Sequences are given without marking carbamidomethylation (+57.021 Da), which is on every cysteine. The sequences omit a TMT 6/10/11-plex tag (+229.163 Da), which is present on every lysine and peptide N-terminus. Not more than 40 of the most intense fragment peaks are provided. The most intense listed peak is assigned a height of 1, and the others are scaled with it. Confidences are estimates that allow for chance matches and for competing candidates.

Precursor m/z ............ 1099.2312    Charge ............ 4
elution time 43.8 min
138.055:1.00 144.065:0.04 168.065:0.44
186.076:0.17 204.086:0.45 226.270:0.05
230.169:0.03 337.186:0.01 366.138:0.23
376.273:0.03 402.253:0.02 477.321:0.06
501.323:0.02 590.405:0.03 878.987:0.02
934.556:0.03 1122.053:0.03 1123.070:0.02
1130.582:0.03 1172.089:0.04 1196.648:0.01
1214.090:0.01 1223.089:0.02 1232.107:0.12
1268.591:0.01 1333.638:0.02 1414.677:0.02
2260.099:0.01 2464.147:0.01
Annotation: 376.273 (y1 +K) | 477.321 (y2 +T) | 590.405 (y3 +I) | 934.556 (y6 +ACL) | 1196.648 (y8 +FD) | 402.253 (b2 +TA) | 501.323 (b3 +V) | 138.055 (HexNAc fragment oxonium) | 144.065 (HexNAc fragment oxonium) | 168.065 (HexNAc-2H2O oxonium) | 186.076 (HexNAc-H2O oxonium) | 204.086 (HexNAc oxonium) | 366.138 (HexHexNAc oxonium) | 1232.107 (Y1++) | 1333.638 (Y2++) | 1414.677 (Y3++) | 230.169 (intact tag)
Candidate: TAVNCSSDFDACLITK, glycosylated (about 2134 Da of glycan, composition uncertain)
Match confidence: 90%

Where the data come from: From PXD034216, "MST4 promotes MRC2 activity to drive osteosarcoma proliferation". The biological material was derived from Homo sapiens. Experimental condition: strain: SaOS-2; material: osteosarcoma cells; tmt mix: MST4 overexpression and empty vector control, three replicates each. Enzyme used for proteolysis: trypsin. Spectra from Orbitrap Fusion, fragmentation method HCD.